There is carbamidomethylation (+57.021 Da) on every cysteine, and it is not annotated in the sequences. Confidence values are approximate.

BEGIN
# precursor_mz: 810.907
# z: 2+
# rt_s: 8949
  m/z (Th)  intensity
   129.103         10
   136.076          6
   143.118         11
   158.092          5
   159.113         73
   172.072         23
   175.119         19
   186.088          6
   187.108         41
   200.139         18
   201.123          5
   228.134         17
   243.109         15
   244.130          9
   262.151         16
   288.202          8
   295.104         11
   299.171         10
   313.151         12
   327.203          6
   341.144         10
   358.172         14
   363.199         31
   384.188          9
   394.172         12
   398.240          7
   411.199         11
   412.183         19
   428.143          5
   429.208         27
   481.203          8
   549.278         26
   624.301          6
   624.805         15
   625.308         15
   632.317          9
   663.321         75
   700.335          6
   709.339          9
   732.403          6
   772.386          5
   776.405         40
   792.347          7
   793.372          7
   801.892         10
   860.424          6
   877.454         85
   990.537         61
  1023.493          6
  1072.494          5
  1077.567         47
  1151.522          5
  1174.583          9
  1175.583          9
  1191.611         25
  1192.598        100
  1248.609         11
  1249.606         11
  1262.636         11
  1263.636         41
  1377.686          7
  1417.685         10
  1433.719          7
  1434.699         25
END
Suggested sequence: SVGNAN[Deamidated]SLTINWTSR 99%
Mods: deamidation on N6; Elemental formula: C68H109N21O25; Calculated monoisotopic mass: 1619.7903 Da; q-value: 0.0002; Neutral mass: 1619.799 Da
Interpreted peaks: 175.119 = y1 +R | 262.151 = y2 +S | 363.199 = y3 +T | 549.278 = y4 +W | 663.321 = y5 +N | 776.405 = y6 +I | 877.454 = y7 +T | 990.537 = y8 +L | 1077.567 = y9 +S | 1192.598 = y10 +N[Deamidated] | 1263.636 = y11 +A | 632.317 = y11^2+ | 1377.686 = y12 +N | 1434.699 = y13 +G | 187.108 = b2 +SV | 244.130 = b3 +G | 358.172 = b4 +N | 429.208 = b5 +A | 158.092 = y1-NH3 | 860.424 = y7-NH3 | 1174.583 = y10-H2O | 709.339 = y13-NH3^2+ | 341.144 = b4-NH3 | 411.199 = b5-H2O | 412.183 = b5-NH3 | 159.113 = a2 | 801.892 = precursor-H2O^2+ | 172.072 = internal GN | 186.088 = internal NA | 200.139 = internal IN-CO | 201.123 = internal SL | 228.134 = internal IN | 243.109 = internal GNA | 1175.583 = y10-H2O iso1

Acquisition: Experimental condition: organism: Synechococcus; treatment: cyanophage infection. The sample was digested using trypsin. Instrument: Q Exactive; fragmentation: HCD.